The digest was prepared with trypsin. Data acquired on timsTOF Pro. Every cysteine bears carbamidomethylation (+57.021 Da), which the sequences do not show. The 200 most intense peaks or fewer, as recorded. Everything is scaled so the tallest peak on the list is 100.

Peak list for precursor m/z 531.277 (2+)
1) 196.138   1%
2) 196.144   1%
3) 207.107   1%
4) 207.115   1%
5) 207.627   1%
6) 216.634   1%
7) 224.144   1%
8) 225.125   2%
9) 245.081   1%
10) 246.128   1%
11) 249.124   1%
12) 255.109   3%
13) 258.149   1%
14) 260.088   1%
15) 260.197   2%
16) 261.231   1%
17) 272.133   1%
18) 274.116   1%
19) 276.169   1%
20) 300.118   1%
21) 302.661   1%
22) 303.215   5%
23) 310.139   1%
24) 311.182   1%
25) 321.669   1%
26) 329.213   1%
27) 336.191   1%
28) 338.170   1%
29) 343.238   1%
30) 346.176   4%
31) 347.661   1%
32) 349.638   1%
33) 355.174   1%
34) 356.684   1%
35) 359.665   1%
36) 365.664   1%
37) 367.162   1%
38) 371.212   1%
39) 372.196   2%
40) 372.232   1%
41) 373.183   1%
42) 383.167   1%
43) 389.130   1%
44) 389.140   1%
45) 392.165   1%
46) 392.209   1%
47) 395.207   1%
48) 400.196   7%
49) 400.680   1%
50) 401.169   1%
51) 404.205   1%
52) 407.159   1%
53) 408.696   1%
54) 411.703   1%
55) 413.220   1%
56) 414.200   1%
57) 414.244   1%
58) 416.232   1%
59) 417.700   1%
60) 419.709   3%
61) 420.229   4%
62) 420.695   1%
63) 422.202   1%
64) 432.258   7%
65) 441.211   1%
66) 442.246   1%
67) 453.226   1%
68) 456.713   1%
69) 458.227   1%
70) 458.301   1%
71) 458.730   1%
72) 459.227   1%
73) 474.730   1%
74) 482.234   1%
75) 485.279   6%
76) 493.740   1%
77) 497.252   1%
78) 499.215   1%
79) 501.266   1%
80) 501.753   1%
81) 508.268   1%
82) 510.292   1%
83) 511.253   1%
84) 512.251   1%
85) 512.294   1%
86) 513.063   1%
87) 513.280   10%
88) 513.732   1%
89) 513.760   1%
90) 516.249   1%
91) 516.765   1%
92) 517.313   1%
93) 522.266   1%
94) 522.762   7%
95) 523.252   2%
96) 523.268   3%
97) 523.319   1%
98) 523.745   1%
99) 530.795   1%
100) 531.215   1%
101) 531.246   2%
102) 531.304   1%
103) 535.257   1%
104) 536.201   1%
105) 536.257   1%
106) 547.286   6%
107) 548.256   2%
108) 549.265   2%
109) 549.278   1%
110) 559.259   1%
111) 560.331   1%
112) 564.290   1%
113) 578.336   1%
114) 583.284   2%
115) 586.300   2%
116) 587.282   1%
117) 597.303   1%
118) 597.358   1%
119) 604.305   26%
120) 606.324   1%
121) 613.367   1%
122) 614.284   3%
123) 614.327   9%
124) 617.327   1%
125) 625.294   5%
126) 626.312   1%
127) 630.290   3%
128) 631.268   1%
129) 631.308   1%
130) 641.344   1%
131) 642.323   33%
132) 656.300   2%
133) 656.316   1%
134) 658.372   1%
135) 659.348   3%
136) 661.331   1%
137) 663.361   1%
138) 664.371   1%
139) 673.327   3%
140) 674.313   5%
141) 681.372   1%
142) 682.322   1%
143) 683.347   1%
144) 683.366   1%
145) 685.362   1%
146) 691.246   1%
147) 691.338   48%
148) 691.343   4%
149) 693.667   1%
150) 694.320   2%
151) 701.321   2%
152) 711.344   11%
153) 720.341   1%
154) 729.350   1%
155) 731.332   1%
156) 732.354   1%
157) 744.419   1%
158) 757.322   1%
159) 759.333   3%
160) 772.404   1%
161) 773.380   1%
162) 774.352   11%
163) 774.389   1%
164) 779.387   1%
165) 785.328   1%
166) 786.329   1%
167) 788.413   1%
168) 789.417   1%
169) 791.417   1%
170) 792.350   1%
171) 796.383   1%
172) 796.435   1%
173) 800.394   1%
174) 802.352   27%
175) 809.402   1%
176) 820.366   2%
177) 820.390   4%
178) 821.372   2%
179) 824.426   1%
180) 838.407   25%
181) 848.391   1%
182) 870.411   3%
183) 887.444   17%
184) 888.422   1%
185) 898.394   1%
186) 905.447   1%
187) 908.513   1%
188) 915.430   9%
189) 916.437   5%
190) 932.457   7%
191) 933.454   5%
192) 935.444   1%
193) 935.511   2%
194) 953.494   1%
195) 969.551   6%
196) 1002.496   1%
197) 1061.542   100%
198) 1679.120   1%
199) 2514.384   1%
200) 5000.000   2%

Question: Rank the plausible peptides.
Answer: RDQLECLK
Match probability: 99%

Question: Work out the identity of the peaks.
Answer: 255.109 -> b2-NH3, 260.197 -> y2, 272.133 -> b2, 321.669 -> b5++, 372.196 -> a3, 383.167 -> b3-NH3, 400.196 -> b3, 420.229 -> y3, 453.226 -> y7++, 458.227 -> b7++, 458.730 -> b7++ M+1, 513.280 -> b4, 516.249 -> int(LECL), 522.266 -> p-H2O++, 522.762 -> p-NH3++, 523.268 -> p-NH3++ M+1, 549.278 -> y4, 614.327 -> a5, 625.294 -> b5-NH3, 642.323 -> b5, 772.404 -> y6-H2O, 773.380 -> y6-NH3, 785.328 -> b6-NH3, 786.329 -> b6-NH3 M+1, 802.352 -> b6, 887.444 -> y7-H2O, 888.422 -> y7-NH3, 905.447 -> y7, 915.430 -> b7, 916.437 -> b7 M+1, 1061.542 -> p

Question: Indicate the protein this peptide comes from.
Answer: Eukaryotic translation initiation factor 3 subunit C (EDS130_LOCUS20946, A0A814QG31, Adineta ricciae), residues 371 to 378; number of other genes with the same peptide: 7.

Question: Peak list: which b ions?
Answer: b2, b3, b4, b5, b6 and b7.

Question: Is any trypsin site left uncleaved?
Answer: Cleavage did not occur after R1; the total is 1.